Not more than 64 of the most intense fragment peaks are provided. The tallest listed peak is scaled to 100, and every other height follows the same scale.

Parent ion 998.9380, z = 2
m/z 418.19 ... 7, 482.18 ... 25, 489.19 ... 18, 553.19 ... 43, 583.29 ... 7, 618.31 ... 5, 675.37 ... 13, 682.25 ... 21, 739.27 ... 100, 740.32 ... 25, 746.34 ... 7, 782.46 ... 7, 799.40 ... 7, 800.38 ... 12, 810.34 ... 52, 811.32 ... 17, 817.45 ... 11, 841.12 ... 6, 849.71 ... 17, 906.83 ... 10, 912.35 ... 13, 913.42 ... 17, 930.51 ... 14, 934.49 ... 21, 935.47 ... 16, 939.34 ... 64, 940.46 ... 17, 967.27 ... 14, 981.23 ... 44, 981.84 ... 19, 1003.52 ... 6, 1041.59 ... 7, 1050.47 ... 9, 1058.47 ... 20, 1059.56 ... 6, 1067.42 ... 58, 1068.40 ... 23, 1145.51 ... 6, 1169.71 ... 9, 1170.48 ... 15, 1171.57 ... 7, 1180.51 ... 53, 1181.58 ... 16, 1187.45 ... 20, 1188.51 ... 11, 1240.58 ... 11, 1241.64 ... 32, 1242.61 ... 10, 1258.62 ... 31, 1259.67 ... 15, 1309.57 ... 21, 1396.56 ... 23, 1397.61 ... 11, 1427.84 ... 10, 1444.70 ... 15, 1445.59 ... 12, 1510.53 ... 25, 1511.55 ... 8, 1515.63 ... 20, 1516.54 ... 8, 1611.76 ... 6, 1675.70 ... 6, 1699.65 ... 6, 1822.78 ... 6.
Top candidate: ALNSTNSELQEAGEAC[+57.0215]M[+15.9949]R
Reliability: near certain
Modifications: carbamidomethylation on C16 and oxidation on M17
Chemical formula: C77H129N25O33S2
Calculated mass: 1995.8626 Da
Precursor mass error: -0.6 ppm
Explained intensity: 80%
Cleavages seen: 15 of 17
Order not fixed by the main ion series: A1-L2, N3-S4
Fragment matches:
y6	739.27
y8	939.34
y9	1067.42
y10	1180.51
y7	810.34
y4	553.19
b12-NH3	1241.64
b12	1258.62
y13	1510.53
y6 13C	740.32
y3	482.18
y9 13C	1068.40
y12	1396.56
y11	1309.57
y5	682.25
b11	1187.45
b10	1058.47
b15	1515.63
b9-NH3	913.42
y8 13C	940.46
y7 13C	811.32
y10 13C	1181.58
b14	1444.70
b11-NH3	1170.48
b12 13C	1259.67
b9	930.51
b9-H2O	912.35
b14 13C	1445.59
b8-NH3	800.38
b8	817.45
b12-H2O	1240.58
y12 13C	1397.61
b11 13C	1188.51
b12-NH3 13C	1242.61
y16^2	906.83
y9-NH3	1050.47
y13 13C	1511.55
b15 13C	1516.54
b8-H2O	799.40
b10-NH3	1041.59
b11-NH3 13C	1171.57
b6-H2O	583.29
b16	1675.70
b17	1822.78
b10 13C	1059.56
y14	1611.76

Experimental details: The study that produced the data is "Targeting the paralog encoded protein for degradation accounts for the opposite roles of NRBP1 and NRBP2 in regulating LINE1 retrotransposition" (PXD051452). Origin (species): Homo sapiens. Cleaved with trypsin. Fragment m/z values are accurate only to about 0.5.